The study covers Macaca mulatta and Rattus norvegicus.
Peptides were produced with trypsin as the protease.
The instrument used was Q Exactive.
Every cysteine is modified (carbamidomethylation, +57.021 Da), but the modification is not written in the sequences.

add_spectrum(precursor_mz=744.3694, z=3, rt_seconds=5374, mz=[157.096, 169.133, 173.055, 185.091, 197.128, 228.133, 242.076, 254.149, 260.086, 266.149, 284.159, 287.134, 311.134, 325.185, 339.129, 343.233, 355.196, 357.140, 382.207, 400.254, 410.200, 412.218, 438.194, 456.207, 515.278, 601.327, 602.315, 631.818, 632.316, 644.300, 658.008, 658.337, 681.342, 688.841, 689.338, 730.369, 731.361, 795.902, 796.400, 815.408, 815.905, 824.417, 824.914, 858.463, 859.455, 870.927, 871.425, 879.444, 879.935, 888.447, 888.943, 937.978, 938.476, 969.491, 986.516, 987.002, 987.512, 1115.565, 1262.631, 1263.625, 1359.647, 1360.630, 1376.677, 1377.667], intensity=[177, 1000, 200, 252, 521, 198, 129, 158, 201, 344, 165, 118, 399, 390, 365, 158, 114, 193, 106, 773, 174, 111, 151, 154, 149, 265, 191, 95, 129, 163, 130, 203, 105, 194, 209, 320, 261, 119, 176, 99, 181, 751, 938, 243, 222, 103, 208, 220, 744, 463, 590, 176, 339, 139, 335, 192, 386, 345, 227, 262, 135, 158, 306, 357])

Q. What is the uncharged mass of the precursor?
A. 2230.086 Da, from (m/z − 1.00728) × 3.

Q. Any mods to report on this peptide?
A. Modifications to report: none.

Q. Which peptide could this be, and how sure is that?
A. GDSPVQGTINFEQKESNGPVK - 99%

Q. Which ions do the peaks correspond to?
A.
- 157.096: SP-CO internal
- 169.133: PV-CO internal
- 173.055: b2+
- 185.091: SP internal
- 197.128: PV internal
- 228.133: VQ internal
- 242.076: b3-H2O+
- 254.149: GPV internal
- 260.086: b3+
- 266.149: SPV-H2O internal
- 284.159: SPV internal
- 287.134: QGT internal
- 325.185: PVQ internal
- 339.129: b4-H2O+
- 343.233: y3+
- 357.140: b4+
- 382.207: PVQG internal
- 400.254: y4+
- 412.218: SPVQ internal
- 438.194: b5-H2O+
- 456.207: b5+
- 601.327: y6+
- 631.818: y11++
- 632.316: y11++ iso1
- 658.008: y18+++
- 658.337: y18+++ iso1
- 688.841: y12++
- 689.338: y12++ iso1
- 730.369: y7+
- 795.902: y14++
- 796.400: y14++ iso1
- 815.408: y15-H2O++
- 815.905: y15-NH3++
- 824.417: y15++
- 824.914: y15++ iso1
- 858.463: y8+
- 879.444: y16-H2O++
- 879.935: y16-NH3++
- 888.447: y16++
- 888.943: y16++ iso1
- 937.978: y17++
- 938.476: y17++ iso1
- 969.491: y9-NH3+
- 986.516: y9+
- 987.512: y9+ iso1
- 1115.565: y10+
- 1262.631: y11+
- 1263.625: y11+ iso1
- 1359.647: y12-NH3+
- 1376.677: y12+